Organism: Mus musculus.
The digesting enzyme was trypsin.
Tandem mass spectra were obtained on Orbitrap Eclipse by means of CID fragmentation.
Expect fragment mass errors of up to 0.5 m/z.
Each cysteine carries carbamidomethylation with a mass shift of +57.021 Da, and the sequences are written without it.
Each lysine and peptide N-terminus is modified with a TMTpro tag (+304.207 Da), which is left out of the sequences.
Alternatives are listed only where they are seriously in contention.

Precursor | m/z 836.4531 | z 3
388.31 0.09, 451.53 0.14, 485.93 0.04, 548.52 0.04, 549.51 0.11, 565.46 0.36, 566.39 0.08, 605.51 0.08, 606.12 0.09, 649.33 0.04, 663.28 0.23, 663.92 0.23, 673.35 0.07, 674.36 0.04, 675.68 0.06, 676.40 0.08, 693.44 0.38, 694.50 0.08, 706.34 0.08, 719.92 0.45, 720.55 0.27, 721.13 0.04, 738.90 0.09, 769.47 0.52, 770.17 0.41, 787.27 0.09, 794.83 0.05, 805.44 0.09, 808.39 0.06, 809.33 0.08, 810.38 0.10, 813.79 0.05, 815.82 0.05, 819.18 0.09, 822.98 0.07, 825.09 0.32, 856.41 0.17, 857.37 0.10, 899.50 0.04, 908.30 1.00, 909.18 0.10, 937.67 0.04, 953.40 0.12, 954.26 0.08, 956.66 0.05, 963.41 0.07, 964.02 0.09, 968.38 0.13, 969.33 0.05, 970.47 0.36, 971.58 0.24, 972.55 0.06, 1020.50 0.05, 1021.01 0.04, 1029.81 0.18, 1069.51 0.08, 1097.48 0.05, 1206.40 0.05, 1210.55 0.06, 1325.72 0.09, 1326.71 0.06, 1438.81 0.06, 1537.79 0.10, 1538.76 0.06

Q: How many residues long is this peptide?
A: Residues: 15.

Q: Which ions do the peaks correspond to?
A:
y1 +K: 451.53
y2 +N: 565.46
y3 +Q: 693.44
y4 +Y: 856.41
y5 +N: 970.47
y5^2: 485.93
y8^2 +DLV: 649.33
b4: 805.44
b5 +Y: 968.38
b6 +E: 1097.48
b6^2: 549.51
b7 +L: 1210.55
b7^2: 606.12
b8 +D: 1325.72
b8^2: 663.28
b9 +L: 1438.81
b9^2: 719.92
b10 +V: 1537.79
b10^2: 769.47
b12^2 +NY: 908.30
y5-NH3: 953.40
y2+i: 566.39
y3+i: 694.50
y4+i: 857.37
y5-NH3+i: 954.26
b5+i: 969.33
y5+i: 971.58
b8+i: 1326.71
b10+i: 1538.76

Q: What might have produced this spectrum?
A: VWNTYELDLVNYQNK [very high, 99%]

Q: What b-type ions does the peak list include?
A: b4, b5, b6, b7, b8, b9, b10 and b12.